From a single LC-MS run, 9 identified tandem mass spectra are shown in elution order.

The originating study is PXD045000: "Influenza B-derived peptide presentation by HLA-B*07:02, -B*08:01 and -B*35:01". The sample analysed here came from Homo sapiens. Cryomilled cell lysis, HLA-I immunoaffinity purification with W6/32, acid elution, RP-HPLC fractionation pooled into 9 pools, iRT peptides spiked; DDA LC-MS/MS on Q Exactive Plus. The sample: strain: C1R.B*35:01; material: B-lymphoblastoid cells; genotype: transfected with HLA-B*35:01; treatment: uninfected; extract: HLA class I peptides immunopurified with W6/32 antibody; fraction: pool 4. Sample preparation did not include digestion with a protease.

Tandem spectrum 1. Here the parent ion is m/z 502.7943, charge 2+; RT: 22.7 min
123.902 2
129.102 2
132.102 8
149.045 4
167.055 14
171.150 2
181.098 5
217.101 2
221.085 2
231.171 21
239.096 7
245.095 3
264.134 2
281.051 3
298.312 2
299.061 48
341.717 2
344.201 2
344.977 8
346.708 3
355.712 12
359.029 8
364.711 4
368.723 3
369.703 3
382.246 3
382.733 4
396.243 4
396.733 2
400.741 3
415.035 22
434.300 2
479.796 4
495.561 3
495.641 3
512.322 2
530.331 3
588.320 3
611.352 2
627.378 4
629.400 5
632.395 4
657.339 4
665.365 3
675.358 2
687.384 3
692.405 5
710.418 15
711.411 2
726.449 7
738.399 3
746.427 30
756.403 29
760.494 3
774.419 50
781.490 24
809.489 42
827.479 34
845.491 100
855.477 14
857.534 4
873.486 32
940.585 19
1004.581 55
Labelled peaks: y1 +L 132.102; y2 +V 231.171; y6 632.395; y7 +K 760.494; y8 +P 857.534; b2 +M(ox)P 245.095; b5 +KKS 588.320; b6 +S 675.358; b7 +V 774.419; b8 +V 873.486; b2-CH4SO 181.098; b6-CH4SO 611.352; b6-H2O 657.339; b7-CH4SO 710.418; b7-H2O 756.403; b8-CH4SO 809.489; b8-H2O 855.477; a2 217.101; a7 746.427; a8 845.491; parent 1004.581; internal PKKSSV 627.378
Peptide matches:
1. M(ox)PKKSSVVL (near certain)

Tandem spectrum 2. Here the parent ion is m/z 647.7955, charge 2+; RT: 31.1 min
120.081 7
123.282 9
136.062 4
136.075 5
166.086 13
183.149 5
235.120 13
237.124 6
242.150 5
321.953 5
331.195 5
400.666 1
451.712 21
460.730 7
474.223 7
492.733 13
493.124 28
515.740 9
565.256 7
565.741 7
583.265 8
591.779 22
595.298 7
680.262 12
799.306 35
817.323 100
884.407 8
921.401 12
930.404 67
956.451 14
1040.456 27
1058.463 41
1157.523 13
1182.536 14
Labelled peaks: y1 +F 166.086; y2 +A 237.124; y10 1157.523; b2 +HP 235.120; b7 817.323; b8 +I 930.404; b9 +Q 1058.463; b10 2+ +A 565.256; b7-H2O 799.306; b9-H2O 1040.456; internal IQ 242.150; internal PSDHEN 680.262; imm(F) 120.081
Peptide matches:
1. HPSDHENIQAF (near certain)

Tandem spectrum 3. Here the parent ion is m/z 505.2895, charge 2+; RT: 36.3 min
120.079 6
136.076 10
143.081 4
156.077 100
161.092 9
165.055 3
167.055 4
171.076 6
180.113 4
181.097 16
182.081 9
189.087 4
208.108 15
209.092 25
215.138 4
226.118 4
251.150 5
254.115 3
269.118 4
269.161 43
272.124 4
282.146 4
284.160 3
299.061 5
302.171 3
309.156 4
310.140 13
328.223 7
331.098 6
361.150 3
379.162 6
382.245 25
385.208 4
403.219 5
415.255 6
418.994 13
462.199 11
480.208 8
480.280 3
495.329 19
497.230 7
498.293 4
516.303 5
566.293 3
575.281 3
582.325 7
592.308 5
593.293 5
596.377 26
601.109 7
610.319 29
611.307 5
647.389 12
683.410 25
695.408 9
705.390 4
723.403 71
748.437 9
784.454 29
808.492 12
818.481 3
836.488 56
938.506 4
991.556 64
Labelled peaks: y1 +H 156.077; y2 +L 269.161; y3 +I 382.245; y4 +I 495.329; y5 +T 596.377; y6 +S 683.410; y7 +T 784.454; b2 +QP 226.118; y2-H2O 251.150; b2-H2O 208.108; b2-NH3 209.092; b3-H2O 309.156; b3-NH3 310.140; b5-H2O 497.230; b6-H2O 610.319; b6-NH3 611.307; b7-H2O 723.403; b8-H2O 836.488; internal TS-CO 161.092; internal TS-H2O 171.076; internal TS 189.087; internal TI 215.138; internal STI-H2O 284.160; internal STI 302.171; internal TII 328.223; internal TSTI 403.219; internal STII 415.255
Peptide matches:
1. QPTSTIILH (near certain)

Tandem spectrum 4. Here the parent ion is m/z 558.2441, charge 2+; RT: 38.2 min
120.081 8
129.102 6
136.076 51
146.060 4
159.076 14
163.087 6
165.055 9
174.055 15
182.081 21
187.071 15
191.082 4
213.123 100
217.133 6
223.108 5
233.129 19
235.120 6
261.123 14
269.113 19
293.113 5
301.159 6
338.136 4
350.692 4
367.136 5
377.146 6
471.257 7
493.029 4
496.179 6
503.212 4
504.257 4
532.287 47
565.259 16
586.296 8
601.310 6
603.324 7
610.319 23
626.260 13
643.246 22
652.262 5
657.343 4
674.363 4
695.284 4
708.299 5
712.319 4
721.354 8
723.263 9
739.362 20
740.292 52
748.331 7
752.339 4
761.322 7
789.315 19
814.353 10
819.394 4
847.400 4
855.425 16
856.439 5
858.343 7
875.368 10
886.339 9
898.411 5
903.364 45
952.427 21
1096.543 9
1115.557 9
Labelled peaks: y2 +PP 213.123; y6 708.299; b2 +YP 261.123; b5 +FED 652.262; b6 +H 789.315; b7 +N 903.364; b7-NH3 886.339; a2 233.129; a6 761.322; a7 875.368; internal DHN 367.136; internal EDHN 496.179; internal PFEDH 626.260; imm(F) 120.081; imm(Y) 136.076
Peptide matches:
1. YPFEDHNPP (near certain)

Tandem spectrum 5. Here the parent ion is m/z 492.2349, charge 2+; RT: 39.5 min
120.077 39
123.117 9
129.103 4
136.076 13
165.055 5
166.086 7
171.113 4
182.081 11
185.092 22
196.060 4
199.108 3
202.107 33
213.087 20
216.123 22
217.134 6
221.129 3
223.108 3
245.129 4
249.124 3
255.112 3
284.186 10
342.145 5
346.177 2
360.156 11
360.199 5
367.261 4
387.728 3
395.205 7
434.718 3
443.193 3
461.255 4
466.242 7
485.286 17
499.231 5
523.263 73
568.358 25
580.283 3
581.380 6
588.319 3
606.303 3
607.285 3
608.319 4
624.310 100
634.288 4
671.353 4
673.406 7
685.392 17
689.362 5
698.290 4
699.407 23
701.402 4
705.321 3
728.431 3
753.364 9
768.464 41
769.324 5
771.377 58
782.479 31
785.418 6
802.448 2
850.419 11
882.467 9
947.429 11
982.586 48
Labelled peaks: y1 +Y 182.081; y3 +GR 395.205; y4 +A 466.242; y5 +G 523.263; y6 +T 624.310; y7 +F 771.377; y8 2+ +P 434.718; b2 +DP 213.087; b3 +F 360.156; y6-H2O 606.303; y6-NH3 607.285; y7-H2O 753.364; y8-H2O 850.419; b3-H2O 342.145; b4-H2O 443.193; a2 185.092; internal PF-CO 217.134; internal FT-CO 221.129; internal PF 245.129; internal FT 249.124; internal PFT 346.177; imm(Y) 136.076
Peptide matches:
1. DPFTGAGRY (near certain)

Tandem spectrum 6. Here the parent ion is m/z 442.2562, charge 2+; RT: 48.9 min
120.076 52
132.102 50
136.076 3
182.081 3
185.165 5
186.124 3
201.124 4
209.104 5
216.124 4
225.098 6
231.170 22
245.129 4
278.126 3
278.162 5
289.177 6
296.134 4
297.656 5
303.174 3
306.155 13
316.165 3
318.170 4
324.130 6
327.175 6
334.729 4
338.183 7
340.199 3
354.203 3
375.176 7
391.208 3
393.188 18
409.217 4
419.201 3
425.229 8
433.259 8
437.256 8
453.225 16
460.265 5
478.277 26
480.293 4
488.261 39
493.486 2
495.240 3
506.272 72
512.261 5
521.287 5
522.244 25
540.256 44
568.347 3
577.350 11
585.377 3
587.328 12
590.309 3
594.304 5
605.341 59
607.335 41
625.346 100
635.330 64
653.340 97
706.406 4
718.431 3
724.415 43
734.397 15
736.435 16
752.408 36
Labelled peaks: y1 +L 132.102; y2 +V 231.170; y5 +HSL 568.347; y7 +PA 736.435; b2 +FP 245.129; b3 +A 316.165; b4 +H 453.225; b5 +S 540.256; b6 +L 653.340; b6 2+ 327.175; b7 +V 752.408; y7-H2O 718.431; b5-H2O 522.244; b6-H2O 635.330; b6-H2O 2+ 318.170; b7-H2O 734.397; a4 425.229; a5 512.261; a6 625.346; a7 724.415; internal AHS-H2O 278.126; internal AHS 296.134; internal PAH 306.155; internal HSL 338.183; internal PAHS 393.188; internal AHSL 409.217; internal PAHSL 506.272; internal PAHSLV 605.341
Peptide matches:
1. FPAHSLVL (near certain)

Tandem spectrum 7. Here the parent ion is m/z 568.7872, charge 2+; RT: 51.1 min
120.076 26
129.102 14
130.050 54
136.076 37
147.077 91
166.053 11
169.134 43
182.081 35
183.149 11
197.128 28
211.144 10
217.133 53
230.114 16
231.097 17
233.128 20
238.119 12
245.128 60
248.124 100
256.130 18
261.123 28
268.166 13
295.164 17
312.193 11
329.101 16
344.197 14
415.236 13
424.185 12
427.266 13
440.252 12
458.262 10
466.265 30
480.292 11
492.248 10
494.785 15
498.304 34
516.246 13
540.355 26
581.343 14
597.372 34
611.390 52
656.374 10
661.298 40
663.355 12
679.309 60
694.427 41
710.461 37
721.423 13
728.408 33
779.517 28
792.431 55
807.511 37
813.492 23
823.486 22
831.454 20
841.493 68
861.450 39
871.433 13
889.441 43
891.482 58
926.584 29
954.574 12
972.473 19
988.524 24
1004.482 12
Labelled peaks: y1 +Q 147.077; y2 +T 248.124; y4 +PI 458.262; b2 +YP 261.123; b3 +Y 424.185; b6 +PGT 679.309; b8 +PI 889.441; y1-NH3 130.050; y2-H2O 230.114; y2-NH3 231.097; y4-H2O 440.252; b6-H2O 661.298; b8-H2O 871.433; b9-H2O 972.473; a2 233.128; a8 861.450; internal PGT-H2O 238.119; internal PGT 256.130; internal TPI 312.193; internal PGTPI 466.265; internal PYPGT 516.246; imm(Y) 136.076
Peptide matches:
1. YPYPGTPITQ (near certain)
Probable second peptide in the scan: FPVAGQKLIY [z=2] - y1 182.081; b2 245.128; y2 295.164; b3 344.197; b4 415.236; y6 721.423; b7 728.408; b8 841.493; b9 954.574

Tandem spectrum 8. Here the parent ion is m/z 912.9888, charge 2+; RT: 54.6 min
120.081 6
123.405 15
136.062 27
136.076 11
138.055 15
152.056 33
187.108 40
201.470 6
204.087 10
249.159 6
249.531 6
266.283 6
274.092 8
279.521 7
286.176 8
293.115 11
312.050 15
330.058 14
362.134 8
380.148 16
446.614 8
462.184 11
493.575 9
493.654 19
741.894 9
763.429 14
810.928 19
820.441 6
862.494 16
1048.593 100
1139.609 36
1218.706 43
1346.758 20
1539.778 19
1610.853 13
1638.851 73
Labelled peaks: y2 +PA 187.108; y3 +V 286.176; y9 1048.593; y11 +GL 1218.706; y12 +Q 1346.758; b2 +YE 293.115; b3 +S 380.148; b13 1539.778; b14 +V 1638.851; b3-H2O 362.134; b14-H2O 2+ 810.928; internal PAFRYK 763.429; imm(F) 120.081; imm(Y) 136.076
Peptide matches:
1. YESVQGLPAFRYKVPA (very likely)

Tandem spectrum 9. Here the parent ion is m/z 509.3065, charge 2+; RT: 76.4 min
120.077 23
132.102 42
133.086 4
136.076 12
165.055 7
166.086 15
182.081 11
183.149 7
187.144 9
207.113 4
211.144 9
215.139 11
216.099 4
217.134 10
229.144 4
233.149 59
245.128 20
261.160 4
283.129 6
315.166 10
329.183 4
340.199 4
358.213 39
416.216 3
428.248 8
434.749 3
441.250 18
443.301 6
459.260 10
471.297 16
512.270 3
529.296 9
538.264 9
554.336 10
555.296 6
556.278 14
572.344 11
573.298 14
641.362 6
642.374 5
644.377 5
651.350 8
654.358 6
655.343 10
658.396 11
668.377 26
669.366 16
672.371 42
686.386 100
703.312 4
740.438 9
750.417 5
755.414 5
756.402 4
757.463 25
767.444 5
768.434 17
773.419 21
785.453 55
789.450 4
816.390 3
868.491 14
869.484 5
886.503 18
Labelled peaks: y1 +L 132.102; y2 +T 233.149; b2 +LP 211.144; b3 +F 358.213; b4 +L 471.297; b5 +T 572.344; b6 +N 686.386; b7 +V 785.453; b8 +T 886.503; y2-H2O 215.139; y4-H2O 428.248; y5-H2O 529.296; y7-H2O 789.450; b3-H2O 340.199; b5-H2O 554.336; b6-H2O 668.377; b6-NH3 669.366; b7-H2O 767.444; b7-NH3 768.434; b8-H2O 868.491; b8-NH3 869.484; a2 183.149; a4 443.301; a6 658.396; a7 757.463; internal TN 216.099; internal PF-CO 217.134; internal PF 245.128; internal FL 261.160; internal TNV 315.166; internal LTN 329.183; internal TNVT 416.216; internal PFLT 459.260; internal PFLTNV 672.371
Peptide matches:
1. LPFLTNVTL (very likely)